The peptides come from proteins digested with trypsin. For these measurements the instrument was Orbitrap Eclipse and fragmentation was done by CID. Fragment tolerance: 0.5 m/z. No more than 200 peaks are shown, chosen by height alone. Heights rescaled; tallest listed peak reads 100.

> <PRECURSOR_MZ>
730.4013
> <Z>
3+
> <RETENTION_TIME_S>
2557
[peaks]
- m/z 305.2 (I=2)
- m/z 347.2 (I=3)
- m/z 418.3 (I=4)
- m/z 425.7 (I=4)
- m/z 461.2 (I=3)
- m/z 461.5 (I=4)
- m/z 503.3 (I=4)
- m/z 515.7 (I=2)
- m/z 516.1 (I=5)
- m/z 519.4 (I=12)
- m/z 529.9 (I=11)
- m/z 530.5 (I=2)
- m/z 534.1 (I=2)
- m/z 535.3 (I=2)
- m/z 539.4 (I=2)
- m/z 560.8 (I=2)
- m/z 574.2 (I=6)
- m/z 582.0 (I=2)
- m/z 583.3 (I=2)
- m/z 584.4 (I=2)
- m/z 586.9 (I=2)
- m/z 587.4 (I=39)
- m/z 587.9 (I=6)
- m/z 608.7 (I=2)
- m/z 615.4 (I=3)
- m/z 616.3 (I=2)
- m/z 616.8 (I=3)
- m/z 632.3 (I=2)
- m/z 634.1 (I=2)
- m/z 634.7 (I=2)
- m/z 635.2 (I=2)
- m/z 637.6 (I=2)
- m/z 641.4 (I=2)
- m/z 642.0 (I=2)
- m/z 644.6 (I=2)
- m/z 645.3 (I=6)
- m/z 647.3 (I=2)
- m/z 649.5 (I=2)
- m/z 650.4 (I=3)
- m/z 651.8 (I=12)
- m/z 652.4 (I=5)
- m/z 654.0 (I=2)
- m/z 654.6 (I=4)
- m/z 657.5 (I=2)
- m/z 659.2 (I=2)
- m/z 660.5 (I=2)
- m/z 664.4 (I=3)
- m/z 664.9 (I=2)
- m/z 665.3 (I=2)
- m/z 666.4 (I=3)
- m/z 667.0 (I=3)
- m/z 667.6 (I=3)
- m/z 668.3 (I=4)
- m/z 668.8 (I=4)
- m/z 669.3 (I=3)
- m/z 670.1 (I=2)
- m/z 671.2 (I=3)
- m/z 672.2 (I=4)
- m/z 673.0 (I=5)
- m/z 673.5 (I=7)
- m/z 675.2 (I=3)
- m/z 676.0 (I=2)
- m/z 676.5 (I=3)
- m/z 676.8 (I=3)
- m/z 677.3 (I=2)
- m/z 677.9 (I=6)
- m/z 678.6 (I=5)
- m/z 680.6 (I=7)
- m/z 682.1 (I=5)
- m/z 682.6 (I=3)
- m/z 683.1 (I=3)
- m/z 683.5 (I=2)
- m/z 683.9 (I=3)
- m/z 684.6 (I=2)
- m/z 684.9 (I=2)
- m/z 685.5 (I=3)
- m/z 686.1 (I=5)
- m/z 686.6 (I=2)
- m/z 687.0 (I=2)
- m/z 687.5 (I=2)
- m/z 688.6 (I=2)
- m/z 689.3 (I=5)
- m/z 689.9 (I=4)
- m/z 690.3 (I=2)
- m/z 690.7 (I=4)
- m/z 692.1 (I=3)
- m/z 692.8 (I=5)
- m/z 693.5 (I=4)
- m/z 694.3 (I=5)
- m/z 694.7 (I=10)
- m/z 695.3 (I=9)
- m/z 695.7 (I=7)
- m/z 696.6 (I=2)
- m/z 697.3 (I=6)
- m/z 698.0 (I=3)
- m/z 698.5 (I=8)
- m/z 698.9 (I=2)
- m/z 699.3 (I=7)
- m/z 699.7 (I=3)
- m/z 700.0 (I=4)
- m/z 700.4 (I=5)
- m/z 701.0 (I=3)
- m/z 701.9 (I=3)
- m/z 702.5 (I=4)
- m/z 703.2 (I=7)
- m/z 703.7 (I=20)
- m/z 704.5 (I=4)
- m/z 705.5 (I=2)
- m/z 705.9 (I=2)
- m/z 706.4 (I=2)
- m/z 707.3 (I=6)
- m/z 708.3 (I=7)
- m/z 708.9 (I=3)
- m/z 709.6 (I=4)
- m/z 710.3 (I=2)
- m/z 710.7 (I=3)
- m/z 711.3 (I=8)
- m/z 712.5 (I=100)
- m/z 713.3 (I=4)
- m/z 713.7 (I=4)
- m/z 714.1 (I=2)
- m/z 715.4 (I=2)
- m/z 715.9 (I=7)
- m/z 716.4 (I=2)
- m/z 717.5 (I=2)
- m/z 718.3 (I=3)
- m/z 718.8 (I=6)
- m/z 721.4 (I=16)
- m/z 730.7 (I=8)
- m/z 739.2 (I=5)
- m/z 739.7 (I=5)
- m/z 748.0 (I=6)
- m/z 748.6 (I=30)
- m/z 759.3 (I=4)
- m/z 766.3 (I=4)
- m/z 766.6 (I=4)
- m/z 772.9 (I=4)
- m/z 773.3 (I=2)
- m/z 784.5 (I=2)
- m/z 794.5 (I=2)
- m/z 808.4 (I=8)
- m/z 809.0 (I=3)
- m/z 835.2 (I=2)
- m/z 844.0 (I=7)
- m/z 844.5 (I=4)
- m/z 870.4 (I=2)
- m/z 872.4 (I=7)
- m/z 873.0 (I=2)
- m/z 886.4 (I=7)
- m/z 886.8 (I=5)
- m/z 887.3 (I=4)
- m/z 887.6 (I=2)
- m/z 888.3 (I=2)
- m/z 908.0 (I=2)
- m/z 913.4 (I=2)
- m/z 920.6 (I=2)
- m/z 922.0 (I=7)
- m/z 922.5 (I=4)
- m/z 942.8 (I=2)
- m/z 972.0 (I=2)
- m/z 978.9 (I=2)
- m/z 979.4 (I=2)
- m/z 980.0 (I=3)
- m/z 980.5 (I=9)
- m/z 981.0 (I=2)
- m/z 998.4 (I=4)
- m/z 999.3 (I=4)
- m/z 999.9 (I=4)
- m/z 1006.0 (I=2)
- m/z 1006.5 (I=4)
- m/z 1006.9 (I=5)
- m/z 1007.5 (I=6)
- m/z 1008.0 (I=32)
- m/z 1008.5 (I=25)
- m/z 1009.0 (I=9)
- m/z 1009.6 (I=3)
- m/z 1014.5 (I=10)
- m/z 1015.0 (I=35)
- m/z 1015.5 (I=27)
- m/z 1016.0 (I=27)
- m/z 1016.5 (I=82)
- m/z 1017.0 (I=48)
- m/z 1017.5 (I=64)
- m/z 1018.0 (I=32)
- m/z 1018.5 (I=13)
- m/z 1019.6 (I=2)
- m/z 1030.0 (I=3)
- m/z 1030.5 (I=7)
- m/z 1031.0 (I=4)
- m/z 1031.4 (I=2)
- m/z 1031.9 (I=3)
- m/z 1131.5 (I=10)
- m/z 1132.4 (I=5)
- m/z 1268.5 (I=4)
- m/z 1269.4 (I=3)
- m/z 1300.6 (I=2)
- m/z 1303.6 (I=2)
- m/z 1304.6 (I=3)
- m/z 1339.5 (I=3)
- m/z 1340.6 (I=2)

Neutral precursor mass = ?
2188.182 Da, i.e. (m/z − 1.00728) × 3.

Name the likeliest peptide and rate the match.
1. [TMTpro]-LK[TMTpro]AHDEQNAAGVGDR, 99%

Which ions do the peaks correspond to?
347.2 is y3+; 503.3 is y5+; 574.2 is y6+; 645.3 is y7+; 759.3 is y8+; 1016.5 is y10+; 1131.5 is y11+; 1268.5 is y12+; 1339.5 is y13+; 418.3 is b1+; 529.9 is b4++; 587.4 is b5++; 651.8 is b6++; 808.4 is b9++; 1008.0 is b14++; 1132.4 is y11+ M+1; 1269.4 is y12+ M+1; 1340.6 is y13+ M+1

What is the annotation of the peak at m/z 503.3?
Ion y5+ is the peak at m/z 503.3: the last 5 residues (GVGDR), charge 1+.

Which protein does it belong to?
Small ribosomal subunit protein uS17 (rpsQ, A0ABY3WGD2), residues 64 to 78.

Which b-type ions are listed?
b1, b4, b5, b6, b9 and b14.

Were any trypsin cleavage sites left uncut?
1, namely after K2.